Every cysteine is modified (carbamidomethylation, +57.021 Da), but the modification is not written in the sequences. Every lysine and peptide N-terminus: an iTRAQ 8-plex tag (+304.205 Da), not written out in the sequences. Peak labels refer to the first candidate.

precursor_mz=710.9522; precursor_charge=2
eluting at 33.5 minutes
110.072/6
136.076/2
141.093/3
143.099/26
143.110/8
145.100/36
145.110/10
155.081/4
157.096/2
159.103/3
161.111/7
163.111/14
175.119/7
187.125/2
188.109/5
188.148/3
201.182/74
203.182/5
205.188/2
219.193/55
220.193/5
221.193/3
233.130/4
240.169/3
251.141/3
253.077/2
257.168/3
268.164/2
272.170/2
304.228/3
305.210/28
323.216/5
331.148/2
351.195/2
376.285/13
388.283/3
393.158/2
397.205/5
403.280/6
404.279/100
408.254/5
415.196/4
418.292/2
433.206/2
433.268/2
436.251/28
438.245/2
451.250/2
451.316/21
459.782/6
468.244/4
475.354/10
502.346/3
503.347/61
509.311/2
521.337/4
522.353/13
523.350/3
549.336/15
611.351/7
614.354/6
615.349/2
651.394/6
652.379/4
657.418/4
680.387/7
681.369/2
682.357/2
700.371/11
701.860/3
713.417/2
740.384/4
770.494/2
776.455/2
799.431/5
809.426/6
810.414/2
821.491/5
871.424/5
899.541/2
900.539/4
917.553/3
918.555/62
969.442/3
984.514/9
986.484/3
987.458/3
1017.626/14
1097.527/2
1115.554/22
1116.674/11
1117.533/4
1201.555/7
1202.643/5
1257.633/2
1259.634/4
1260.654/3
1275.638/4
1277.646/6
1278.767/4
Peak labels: 268.164 [internal PGI]; 305.210 [cleaved tag]; 376.285 [a1]; 397.205 [internal PGIE]; 404.279 [b1]; 451.316 [y1]; 459.782 [y6++]; 468.244 [internal PGIEA]; 475.354 [a2]; 503.347 [b2]; 509.311 [y7++]; 522.353 [y2]; 651.394 [y3]; 657.418 [b4]; 770.494 [b5]; 821.491 [y5]; 899.541 [b6]; 900.539 [y6-H2O]; 918.555 [y6]; 1017.626 [y7]
ID: VVPGIEAK [very strong]
Modified residues: only the fixed ones
Elemental formula: C51[13C]14H113N15[15N]2O17
Calculated mass: 1419.8911 Da
Mass error: -0.9 ppm
Matched intensity: 40%
Protein: Sex-regulated protein janus-A (C7M84_017359, A0A3R7PFF9)
Taxon: Penaeus vannamei

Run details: The sample was sourced from Penaeus vannamei. Conditions of this sample: material: hepatopancreas; treatment: white spot syndrome virus infection; time: 12 h post infection. Enzymatic digestion was performed using trypsin. Instrument | Q Exactive HF.